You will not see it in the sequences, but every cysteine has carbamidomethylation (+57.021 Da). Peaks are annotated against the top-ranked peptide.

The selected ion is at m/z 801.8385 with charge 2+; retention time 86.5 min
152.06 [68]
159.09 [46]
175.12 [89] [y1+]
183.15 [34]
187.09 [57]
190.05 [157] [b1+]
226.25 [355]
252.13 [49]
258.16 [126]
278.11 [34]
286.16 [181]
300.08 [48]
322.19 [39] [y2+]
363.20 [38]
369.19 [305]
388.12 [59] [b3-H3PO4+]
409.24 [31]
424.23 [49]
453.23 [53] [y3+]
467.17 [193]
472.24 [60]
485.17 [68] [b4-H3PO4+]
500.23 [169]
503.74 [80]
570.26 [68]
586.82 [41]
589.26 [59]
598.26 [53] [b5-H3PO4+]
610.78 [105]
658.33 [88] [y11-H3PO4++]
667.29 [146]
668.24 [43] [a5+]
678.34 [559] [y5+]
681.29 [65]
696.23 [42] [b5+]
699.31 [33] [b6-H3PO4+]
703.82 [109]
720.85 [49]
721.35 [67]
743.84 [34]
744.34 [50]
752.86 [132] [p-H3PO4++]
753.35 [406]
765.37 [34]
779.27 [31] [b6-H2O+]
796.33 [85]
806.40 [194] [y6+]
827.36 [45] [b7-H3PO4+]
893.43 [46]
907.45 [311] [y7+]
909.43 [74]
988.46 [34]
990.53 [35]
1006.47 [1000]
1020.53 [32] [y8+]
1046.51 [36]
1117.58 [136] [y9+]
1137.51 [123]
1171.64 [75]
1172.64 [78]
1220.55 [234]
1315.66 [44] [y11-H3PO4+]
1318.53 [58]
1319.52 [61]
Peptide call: (ac)-M(ox)ES(ph)PITQPQMFR - 0.99
Calculated mass: 1601.6619 Da
Precursor error: +0.3 ppm
Bonds covered: 9 of 11
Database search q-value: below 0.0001
Precursor neutral mass: 1601.662 Da
Residues the ladder does not order: E2-S3, P8-Q9

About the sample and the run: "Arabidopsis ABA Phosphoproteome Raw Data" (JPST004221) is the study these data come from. The material is from Arabidopsis thaliana. Recorded for this sample: strain: Col-0; genotype: wild type; material: root; treatment: abscisic acid (ABA); dose: 50 µM; time: 0 min; extract: phosphopeptide enrichment (HAMMOC). The proteins were cleaved with trypsin. MS instrument: Q Exactive | fragmentation: HCD.